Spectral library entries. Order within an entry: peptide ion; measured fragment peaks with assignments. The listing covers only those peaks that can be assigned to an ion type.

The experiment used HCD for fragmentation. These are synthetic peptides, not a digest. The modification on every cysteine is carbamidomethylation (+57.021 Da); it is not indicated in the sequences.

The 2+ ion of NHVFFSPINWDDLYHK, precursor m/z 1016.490
<peaks>
{110.071, 237} <Imm-H>
{129.102, 62} <y1-H2O>
{147.112, 36} <y1>
{209.139, 34} <int HV-CO>
{224.113, 62} <a2>
{235.082, 480} <b2-NH3>
{237.135, 29} <int HV>
{252.109, 999} <b2>
{266.161, 102} <y2-H2O>
{273.135, 43} <int NW-CO>
{284.171, 164} <y2>
{301.129, 108} <int NW>
{325.188, 86} <int PIN>
{333.167, 92} <b3-H2O>
{334.151, 157} <b3-NH3>
{351.177, 450} <b3>
{447.236, 61} <y3>
{481.219, 43} <b4-NH3>
{498.245, 89} <b4>
{531.185, 51} <int NWDD>
{560.324, 60} <y4>
{626.293, 37} <int PINWD>
{645.313, 37} <b5>
{675.352, 63} <y5>
{741.325, 88} <int PINWDD>
{1090.497, 37} <y8>
{1300.632, 43} <y10>
{1387.670, 33} <y11>
</peaks>
Posterior probability: 0.99

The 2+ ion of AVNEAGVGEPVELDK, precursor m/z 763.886
<peaks>
{143.117, 87} <a2>
{171.112, 81} <b2>
{216.097, 29} <int NE-CO>
{226.081, 43} <int NE-H2O>
{244.092, 190} <int NE>
{262.139, 100} <y2>
{285.155, 131} <b3>
{315.129, 163} <int NEA>
{372.150, 39} <int NEAG>
{375.222, 69} <y3>
{386.202, 45} <a4>
{397.171, 38} <b4-NH3>
{414.197, 174} <b4>
{457.239, 45} <a5>
{468.208, 49} <b5-NH3>
{485.234, 130} <b5>
{504.265, 78} <y4>
{525.228, 87} <b6-NH3>
{542.255, 128} <b6>
{613.328, 57} <a7>
{624.296, 116} <b7-NH3>
{641.323, 138} <b7>
{669.828, 35} <y13-H2O 2+>
{678.833, 109} <y13 2+>
{698.344, 29} <b8>
{700.385, 380} <y6>
{754.880, 102} <prec-H2O 2+>
{827.387, 74} <b9>
{829.428, 105} <y7>
{886.449, 999} <y8>
{985.517, 193} <y9>
{1042.538, 806} <y10>
{1113.575, 432} <y11>
{1242.617, 118} <y12>
{1356.661, 94} <y13>
</peaks>
Posterior probability: 0.99

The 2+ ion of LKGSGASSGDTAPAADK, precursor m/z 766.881
<peaks>
{129.102, 999} <y1-H2O>
{130.086, 58} <y1-NH3>
{141.102, 43} <int AP-CO>
{147.113, 105} <y1>
{169.097, 98} <int AP>
{225.160, 29} <b2-NH3>
{240.134, 92} <int APA>
{242.186, 90} <b2>
{244.130, 33} <y2-H2O>
{262.140, 203} <y2>
{273.119, 42} <int GSGA>
{299.207, 33} <b3>
{333.177, 181} <y3>
{355.161, 231} <int PAAD>
{404.215, 74} <y4>
{483.255, 74} <y5-H2O>
{501.267, 810} <y5>
{572.304, 108} <y6>
{673.352, 111} <y7>
{710.340, 106} <y16 2+>
{788.377, 31} <y8>
{845.401, 65} <y9>
{932.432, 69} <y10>
{1019.464, 103} <y11>
{1032.492, 56} <b12>
{1090.504, 32} <y12>
{1147.524, 56} <y13>
{1234.554, 31} <y14>
{1273.565, 35} <y15-H2O>
{1291.576, 138} <y15>
</peaks>
Posterior probability: 0.99